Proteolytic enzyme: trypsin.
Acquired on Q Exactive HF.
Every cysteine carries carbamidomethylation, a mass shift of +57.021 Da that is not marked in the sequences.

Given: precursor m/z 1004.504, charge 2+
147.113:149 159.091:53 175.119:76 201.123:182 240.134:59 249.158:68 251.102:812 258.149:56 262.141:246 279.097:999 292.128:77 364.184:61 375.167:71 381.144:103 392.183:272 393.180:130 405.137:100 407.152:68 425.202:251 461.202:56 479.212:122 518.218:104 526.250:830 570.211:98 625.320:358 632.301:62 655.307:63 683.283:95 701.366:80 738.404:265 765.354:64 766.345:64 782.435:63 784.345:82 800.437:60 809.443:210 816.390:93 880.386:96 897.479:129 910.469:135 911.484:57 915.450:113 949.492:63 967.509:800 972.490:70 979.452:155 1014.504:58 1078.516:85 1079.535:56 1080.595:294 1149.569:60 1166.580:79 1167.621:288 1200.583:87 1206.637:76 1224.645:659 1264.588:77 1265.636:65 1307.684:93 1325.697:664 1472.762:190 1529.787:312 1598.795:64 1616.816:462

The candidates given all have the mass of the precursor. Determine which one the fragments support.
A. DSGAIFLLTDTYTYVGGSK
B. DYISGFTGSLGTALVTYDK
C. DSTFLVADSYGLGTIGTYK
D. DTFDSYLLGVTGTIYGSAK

The answer is DYISGFTGSLGTALVTYDK, option B.

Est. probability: 0.99
Ions assigned: 147.113 = y1, 201.123 = internal IS, 251.102 = a2, 262.141 = y2, 279.097 = b2, 292.128 = internal SGF, 364.184 = a3, 392.183 = b3, 425.202 = y3, 461.202 = b4-H2O, 479.212 = b4, 518.218 = b5-H2O, 526.250 = y4, 625.320 = y5, 738.404 = y6, 766.345 = b7-H2O, 784.345 = b7, 809.443 = y7, 949.492 = y9-H2O, 967.509 = y9, 1080.595 = y10, 1167.621 = y11, 1206.637 = y12-H2O, 1224.645 = y12, 1307.684 = y13-H2O, 1325.697 = y13, 1472.762 = y14, 1529.787 = y15, 1598.795 = y16-H2O, 1616.816 = y16